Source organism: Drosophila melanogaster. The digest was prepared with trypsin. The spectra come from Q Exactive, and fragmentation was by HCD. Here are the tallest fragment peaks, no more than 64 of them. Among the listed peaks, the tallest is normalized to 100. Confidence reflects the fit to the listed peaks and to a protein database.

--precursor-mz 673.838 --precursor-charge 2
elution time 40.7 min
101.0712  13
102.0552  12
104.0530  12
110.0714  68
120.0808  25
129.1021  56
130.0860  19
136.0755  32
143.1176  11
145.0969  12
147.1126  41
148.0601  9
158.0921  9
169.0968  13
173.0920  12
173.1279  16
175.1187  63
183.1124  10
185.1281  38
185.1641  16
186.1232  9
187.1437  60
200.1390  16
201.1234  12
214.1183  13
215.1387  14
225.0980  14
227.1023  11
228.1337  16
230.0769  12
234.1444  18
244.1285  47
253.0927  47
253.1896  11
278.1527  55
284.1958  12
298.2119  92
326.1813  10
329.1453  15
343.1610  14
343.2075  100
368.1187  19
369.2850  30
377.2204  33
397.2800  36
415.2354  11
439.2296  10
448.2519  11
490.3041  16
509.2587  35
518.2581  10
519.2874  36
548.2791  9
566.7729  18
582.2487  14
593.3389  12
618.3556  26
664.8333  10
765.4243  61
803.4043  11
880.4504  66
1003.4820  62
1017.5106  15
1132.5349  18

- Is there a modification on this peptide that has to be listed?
  No, none to report.

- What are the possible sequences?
  TLDHDFVATATR 0.99

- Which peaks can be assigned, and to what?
  imm H at 110.0714 | imm F at 120.0808 | y1-NH3 at 158.0921 | y1 at 175.1187 | a2 at 187.1437 | b2 at 215.1387 | ATA internal at 244.1285 | DHD internal at 368.1187 | y4 at 448.2519 | y9++ at 509.2587 | y5 at 519.2874 | y10++ at 566.7729 | b5 at 582.2487 | y6 at 618.3556 | parent-H2O++ at 664.8333 | y7 at 765.4243 | y8 at 880.4504 | y9 at 1017.5106 | y10 at 1132.5349

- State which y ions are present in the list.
  y1, y4, y5, y6, y7, y8, y9 and y10.